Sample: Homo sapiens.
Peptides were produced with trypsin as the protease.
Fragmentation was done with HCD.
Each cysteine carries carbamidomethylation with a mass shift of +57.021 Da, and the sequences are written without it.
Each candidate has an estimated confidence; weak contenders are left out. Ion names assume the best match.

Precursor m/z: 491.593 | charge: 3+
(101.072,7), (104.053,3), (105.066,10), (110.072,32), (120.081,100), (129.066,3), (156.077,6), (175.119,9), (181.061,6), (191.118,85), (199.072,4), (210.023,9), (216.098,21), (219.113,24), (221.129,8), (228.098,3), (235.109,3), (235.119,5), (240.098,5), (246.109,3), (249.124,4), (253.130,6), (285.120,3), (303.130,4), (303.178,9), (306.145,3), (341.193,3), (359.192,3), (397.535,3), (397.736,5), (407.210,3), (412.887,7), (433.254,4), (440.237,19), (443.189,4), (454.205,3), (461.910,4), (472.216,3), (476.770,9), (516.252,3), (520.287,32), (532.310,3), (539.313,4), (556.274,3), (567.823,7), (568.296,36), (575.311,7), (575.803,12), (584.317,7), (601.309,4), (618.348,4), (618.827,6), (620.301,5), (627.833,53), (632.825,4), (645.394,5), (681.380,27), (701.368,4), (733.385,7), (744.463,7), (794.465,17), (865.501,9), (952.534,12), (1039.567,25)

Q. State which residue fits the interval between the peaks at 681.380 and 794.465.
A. The gap equals 113.085 and corresponds to leucine or isoleucine (L/I), which has a residue mass of 113.084.

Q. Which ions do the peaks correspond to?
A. y1 175.119, y2 303.178, y3 440.237, y4 568.296, y5 681.380, y5²⁺ 341.193, y6 794.465, y6²⁺ 397.736, y7 865.501, y7²⁺ 433.254, y8 952.534, y8²⁺ 476.770, y9 1039.567, y9²⁺ 520.287, y10²⁺ 584.317, y11²⁺ 627.833, y12²⁺ 701.368, b2 219.113, b3 306.145, y10-H2O²⁺ 575.311, y10-NH3²⁺ 575.803, y11-H2O²⁺ 618.827, a2 191.118, internal-SQ 216.098, internal-SSA-H2O 228.098, internal-FS 235.109, internal-SSA 246.109, internal-SQS-H2O 285.120, internal-SQS 303.130, internal-SSAL 359.192, immonium Q 101.072, immonium H 110.072, immonium F 120.081

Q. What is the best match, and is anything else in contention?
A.
  AFSQSSALIQHQR (prob. 99%)

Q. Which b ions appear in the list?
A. b2 and b3.

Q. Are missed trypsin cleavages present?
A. Zero missed sites.